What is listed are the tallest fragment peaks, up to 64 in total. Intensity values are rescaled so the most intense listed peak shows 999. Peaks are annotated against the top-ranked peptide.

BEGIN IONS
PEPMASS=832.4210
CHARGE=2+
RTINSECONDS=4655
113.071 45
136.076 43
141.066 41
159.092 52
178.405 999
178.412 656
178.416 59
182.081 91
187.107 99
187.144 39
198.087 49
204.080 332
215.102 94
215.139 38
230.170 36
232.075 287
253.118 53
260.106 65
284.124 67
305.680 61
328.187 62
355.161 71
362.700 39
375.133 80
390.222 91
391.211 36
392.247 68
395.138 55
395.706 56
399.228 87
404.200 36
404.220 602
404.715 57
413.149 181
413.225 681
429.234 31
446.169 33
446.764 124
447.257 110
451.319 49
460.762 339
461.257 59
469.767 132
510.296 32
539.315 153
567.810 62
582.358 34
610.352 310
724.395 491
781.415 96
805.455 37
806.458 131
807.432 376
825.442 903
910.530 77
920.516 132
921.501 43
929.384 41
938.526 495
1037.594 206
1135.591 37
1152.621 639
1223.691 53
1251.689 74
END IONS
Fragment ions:
- Imm-Y, 136.076
- y(1), 182.081
- internal VD-CO, 187.107
- internal TL-CO, 187.144
- internal C(+57.02)A-CO, 204.080
- internal VD, 215.102
- internal TL, 215.139
- internal C(+57.02)A, 232.075
- y(2), 253.118
- internal VC(+57.02), 260.106
- internal LVD, 328.187
- internal DVC(+57.02), 375.133
- b(1), 392.247
- y(3)-H2O, 395.138
- y(3), 413.149
- internal TLVD, 429.234
- internal DVC(+57.02)A, 446.169
- b(2), 539.315
- a(3), 582.358
- b(3), 610.352
- b(4), 724.395
- b(5)-H2O, 807.432
- b(5), 825.442
- a(6), 910.530
- b(6)-H2O, 920.516
- b(6)-NH3, 921.501
- b(6), 938.526
- b(7), 1037.594
- b(8)-NH3, 1135.591
- b(8), 1152.621
- a(9), 1223.691
- b(9), 1251.689
Hits:
- (+304.21)-SFANTLVDVC(+57.02)AY - very high, 99%
Mods: a TMTpro tag on the N-terminus and carbamidomethylation on C10
Theoretical neutral mass: 1662.8248 Da
Explained intensity: 53%
Backbone bonds with an ion: 11 of 11
Source protein: 26S proteasome non-ATPase regulatory subunit 2 (PSMD2, Q13200)
Position in protein: 589-600
Precursor neutral mass: 1662.827 Da
Specificity: one end was not made by the enzyme
Residues the ladder does not order: none

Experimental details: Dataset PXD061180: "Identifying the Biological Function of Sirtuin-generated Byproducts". Sample species: Homo sapiens. Sample conditions: strain: HCT116; material: cell lysate; extract: soluble fraction after 48-58 °C heat gradient; multiplexed treatments: water control, O-acetyl-ADP-ribose, ADP-ribose, nicotinamide, NAD, AMP (1 mM each). Enzymatic digestion was performed using trypsin. Instrument: Orbitrap Fusion Lumos; fragmentation: HCD.